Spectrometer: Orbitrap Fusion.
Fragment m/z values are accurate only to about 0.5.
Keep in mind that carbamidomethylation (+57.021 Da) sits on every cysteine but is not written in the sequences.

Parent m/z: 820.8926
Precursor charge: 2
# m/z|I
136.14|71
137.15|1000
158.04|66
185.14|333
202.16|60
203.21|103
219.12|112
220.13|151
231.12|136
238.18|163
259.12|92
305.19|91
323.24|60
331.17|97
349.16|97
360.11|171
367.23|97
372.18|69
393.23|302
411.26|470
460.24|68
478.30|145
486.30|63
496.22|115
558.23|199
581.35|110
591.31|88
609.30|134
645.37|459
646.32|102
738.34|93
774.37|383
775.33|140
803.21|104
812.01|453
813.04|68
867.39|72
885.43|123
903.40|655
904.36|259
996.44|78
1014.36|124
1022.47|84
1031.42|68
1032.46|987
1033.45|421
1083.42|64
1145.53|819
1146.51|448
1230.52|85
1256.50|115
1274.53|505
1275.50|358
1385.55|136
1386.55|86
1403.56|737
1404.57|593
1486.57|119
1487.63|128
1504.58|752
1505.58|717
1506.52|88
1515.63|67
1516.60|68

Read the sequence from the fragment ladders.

The precursor sits at m/z 820.8926 with charge 2+, so the neutral mass is 1639.771 Da.

y ladder as read from the C-terminus, with water plus a proton (19.018) as the base:
y? 185.14: +166.12 = a gap that this step does not resolve
y? 411.26: +226.12 = a gap that may be E + P, or L/I + L/I (this step gives no order)
y? 558.23: +146.97 = F
y? 645.37: +87.14 = S
y? 774.37: +129.00 = E
y? 903.40: +129.03 = E
y? 1032.46: +129.06 = E
y? 1145.53: +113.07 = L/I
y? 1274.53: +129.00 = E
y? 1403.56: +129.03 = E
y? 1504.58: +101.02 = T
Subtracting the last y ion from MH+: 136.20 = a gap that this step does not resolve

Here is the b series, read from the N-terminus and starting from a proton (1.007):
b? 238.18: +237.17 = a gap that this step does not resolve
b? 367.23: +129.05 = E
b? 496.22: +128.99 = E
b? 609.30: +113.08 = L/I
b? 738.34: +129.04 = E
b? 867.39: +129.05 = E
b? 996.44: +129.05 = E
b? 1083.42: +86.98 = S
b? 1230.52: +147.10 = F
(MH+ - H2O) less the final b ion: 392.25 = a gap that this step does not resolve

Result: (136.20 Da)TEELEEESF(226.12 Da)(166.12 Da), incomplete where a mass is shown. L stands for leucine or isoleucine, which have the same mass.

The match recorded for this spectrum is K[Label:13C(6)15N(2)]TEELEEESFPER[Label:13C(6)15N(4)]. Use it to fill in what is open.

Gap 136.20 -> K[Label:13C(6)15N(2)] (136.109)
Gap 226.12 -> PE (226.095)
Gap 166.12 -> R[Label:13C(6)15N(4)] (166.109)
Its calculated mass is 1639.770 Da, and the precursor gives 1639.771.

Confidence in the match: 0.99
Matched peaks: y1 at 185.14, b2-18 at 220.13, b2 at 238.18, b3-18 at 349.16, b3 at 367.23, y3-18 at 393.23, y3 at 411.26, b4-18 at 478.30, b4 at 496.22, y4 at 558.23, a5 at 581.35, b5-18 at 591.31, b5 at 609.30, y5 at 645.37, y5 M+1 at 646.32, b6 at 738.34, y6 at 774.37, y6 M+1 at 775.33, precursor-18^2+ at 812.01, b7 at 867.39, y7-18 at 885.43, y7 at 903.40, y7 M+1 at 904.36, b8 at 996.44, y8-18 at 1014.36, y8 at 1032.46, y8 M+1 at 1033.45, b9 at 1083.42, y9 at 1145.53, y9 M+1 at 1146.51, b10 at 1230.52, y10-18 at 1256.50, y10 at 1274.53, y10 M+1 at 1275.50, y11-18 at 1385.55, y11 at 1403.56, y11 M+1 at 1404.57, y12-18 at 1486.57, y12-17 at 1487.63, y12 at 1504.58, y12 M+1 at 1505.58